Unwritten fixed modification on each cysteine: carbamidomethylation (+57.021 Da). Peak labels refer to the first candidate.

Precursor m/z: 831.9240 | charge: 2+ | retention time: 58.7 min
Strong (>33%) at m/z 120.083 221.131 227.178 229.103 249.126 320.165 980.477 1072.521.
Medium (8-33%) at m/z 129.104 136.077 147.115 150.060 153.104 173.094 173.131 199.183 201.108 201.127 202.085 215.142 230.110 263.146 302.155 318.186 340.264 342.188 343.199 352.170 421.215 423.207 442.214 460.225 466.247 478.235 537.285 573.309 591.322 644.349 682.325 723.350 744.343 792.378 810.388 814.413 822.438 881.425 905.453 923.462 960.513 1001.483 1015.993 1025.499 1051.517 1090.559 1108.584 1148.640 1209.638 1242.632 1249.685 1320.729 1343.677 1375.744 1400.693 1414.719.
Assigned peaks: y1 = 150.060; y2 = 263.146; y7 = 744.343; y10 = 1001.483; y11 = 1072.521; y13 = 1242.632; y14 = 1343.677; y15 = 1414.719; b2 = 249.126; b3 = 320.165; b4 = 421.215; b5 = 478.235; b6 = 591.322; b15 = 1400.693; b3-H2O = 302.155; b5-H2O = 460.225; b6-H2O = 573.309; b7-H2O = 644.349; a2 = 221.131; internal AT = 173.094; internal IS-CO = 173.131; internal IS = 201.127; imm. F = 120.083
Rank 1: TFATGIAGISHAADSLM (high, 99%)
Mods: none
Chemical formula: C72H115N19O24S
Monoisotopic mass: 1661.8083 Da
Intensity explained: 50%
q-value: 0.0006
Observed mass: 1661.833 Da
Order taken from the database: T1-F2, G8-S10, H11-S15

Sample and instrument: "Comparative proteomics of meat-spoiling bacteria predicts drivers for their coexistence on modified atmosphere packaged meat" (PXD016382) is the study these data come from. Sample details: material: bacterial cells; medium: meat simulation medium; time: exponential growth phase. Cleavage enzyme: trypsin. Fragmentation was carried out by HCD, with Q Exactive HF-X as the instrument.